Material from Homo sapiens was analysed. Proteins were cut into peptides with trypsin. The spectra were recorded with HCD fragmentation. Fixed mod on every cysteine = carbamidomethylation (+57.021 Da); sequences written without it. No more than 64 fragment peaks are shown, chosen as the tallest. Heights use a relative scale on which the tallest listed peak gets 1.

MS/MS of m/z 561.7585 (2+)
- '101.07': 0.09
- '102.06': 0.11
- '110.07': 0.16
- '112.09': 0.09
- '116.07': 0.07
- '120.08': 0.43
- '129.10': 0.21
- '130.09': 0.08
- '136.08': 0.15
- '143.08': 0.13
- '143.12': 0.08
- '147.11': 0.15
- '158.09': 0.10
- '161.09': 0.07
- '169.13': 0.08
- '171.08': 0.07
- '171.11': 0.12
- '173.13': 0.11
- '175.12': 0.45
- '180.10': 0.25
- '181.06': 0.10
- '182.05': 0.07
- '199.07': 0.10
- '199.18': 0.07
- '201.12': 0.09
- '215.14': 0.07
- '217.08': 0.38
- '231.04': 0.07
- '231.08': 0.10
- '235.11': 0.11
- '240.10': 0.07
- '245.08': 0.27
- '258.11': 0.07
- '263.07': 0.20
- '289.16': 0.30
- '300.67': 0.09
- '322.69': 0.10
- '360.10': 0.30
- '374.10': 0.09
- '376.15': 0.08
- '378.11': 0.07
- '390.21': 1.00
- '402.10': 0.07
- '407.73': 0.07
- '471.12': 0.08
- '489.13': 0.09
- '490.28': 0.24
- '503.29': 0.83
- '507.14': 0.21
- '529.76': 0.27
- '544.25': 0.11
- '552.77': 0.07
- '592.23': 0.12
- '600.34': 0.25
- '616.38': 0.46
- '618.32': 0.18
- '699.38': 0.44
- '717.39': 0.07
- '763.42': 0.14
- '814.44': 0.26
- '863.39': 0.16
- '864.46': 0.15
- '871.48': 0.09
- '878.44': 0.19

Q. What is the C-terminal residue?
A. Arginine, i.e. R.

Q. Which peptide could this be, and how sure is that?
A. DEDM[Oxidation]LITGGR
Chance of being right: 0.99
Other candidates: nothing close

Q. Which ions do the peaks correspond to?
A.
| m/z | ion |
|---|---|
| 102.06 | imm. E |
| 112.09 | imm. R-NH3 |
| 158.09 | y1-NH3+ |
| 175.12 | y1+ |
| 215.14 | internal-IT |
| 217.08 | a2+ |
| 245.08 | b2+ |
| 263.07 | internal-DM[Oxidation] |
| 289.16 | y3+ |
| 360.10 | b3+ |
| 376.15 | internal-DM[Oxidation]L |
| 390.21 | y4+ |
| 489.13 | b4-H2O+ |
| 503.29 | y5+ |
| 507.14 | b4+ |
| 529.76 | precursor-CH4SO++ |
| 616.38 | y6+ |
| 763.42 | y7+ |
| 814.44 | y8-CH4SO+ |
| 878.44 | y8+ |

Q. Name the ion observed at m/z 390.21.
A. The peak at m/z 390.21 comes from y4+, that is, the last 4 residues (TGGR), charge 1+.

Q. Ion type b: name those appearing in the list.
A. b2, b3 and b4.

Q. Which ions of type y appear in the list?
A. y1, y3, y4, y5, y6, y7 and y8.